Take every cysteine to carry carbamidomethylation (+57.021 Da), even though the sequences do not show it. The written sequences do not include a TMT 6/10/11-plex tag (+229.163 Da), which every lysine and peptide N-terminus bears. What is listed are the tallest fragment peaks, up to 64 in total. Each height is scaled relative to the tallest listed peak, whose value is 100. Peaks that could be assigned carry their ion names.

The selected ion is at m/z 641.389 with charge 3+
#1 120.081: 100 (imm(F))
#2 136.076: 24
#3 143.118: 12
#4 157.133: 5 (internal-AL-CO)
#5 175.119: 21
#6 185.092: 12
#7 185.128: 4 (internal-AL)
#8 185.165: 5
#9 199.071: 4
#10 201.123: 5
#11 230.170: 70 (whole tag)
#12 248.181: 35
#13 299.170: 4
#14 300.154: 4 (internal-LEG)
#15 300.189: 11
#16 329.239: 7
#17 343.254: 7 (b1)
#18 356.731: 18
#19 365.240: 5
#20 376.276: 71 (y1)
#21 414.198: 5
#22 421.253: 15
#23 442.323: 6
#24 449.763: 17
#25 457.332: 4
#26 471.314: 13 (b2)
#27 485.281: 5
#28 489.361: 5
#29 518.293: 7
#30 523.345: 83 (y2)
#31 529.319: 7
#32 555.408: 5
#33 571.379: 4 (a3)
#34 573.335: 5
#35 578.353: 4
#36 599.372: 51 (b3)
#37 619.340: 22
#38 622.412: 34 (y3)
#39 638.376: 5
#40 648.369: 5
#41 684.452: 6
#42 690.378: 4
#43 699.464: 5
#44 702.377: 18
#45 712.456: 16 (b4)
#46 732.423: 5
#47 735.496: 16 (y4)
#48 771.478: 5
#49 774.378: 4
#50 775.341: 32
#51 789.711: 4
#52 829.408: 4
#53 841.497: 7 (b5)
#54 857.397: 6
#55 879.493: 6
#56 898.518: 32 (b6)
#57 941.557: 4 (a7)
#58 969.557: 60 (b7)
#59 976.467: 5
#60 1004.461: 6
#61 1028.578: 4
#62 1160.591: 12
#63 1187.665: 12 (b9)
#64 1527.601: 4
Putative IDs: {"IQQLEGAFALVFK": 0.99}
Intensity explained: 59%
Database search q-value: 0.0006
Neutral mass: 1921.145 Da
Specificity: one end was not made by the enzyme
Stretches of unproven order: F8-A9

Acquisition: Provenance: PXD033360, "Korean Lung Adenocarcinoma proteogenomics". The sample was taken from Homo sapiens. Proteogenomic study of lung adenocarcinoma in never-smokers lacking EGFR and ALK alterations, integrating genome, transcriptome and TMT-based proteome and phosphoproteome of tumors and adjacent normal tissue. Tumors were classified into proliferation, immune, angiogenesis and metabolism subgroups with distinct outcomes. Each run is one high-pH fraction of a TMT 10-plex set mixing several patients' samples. Experimental condition: material: lung tissue; clinical group: never-smoker lung adenocarcinoma without EGFR or ALK alteration; extract: tryptic peptides, high-pH reversed-phase fraction, global proteome; fraction: 2. Digestion: trypsin. Precursors were fragmented using HCD; instrument: Q Exactive.